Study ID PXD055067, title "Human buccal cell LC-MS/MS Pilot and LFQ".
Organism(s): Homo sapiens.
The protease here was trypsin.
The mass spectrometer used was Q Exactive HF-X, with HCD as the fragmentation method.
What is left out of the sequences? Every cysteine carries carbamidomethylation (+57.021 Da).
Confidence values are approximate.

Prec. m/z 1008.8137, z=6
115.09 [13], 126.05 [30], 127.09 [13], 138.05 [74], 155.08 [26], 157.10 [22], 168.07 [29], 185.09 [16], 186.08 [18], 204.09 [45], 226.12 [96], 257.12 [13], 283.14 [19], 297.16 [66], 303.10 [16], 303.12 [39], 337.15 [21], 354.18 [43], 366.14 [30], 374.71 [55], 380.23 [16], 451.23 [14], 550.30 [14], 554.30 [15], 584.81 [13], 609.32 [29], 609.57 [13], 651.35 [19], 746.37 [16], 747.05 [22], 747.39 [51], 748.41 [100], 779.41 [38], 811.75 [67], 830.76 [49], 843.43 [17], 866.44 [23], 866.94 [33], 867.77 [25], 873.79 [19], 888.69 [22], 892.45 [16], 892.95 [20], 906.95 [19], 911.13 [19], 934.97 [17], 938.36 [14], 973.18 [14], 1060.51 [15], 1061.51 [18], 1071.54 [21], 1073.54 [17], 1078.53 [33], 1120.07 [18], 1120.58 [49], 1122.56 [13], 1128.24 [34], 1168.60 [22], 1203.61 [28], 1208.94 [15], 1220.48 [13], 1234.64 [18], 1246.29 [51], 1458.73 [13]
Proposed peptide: no peptide assigned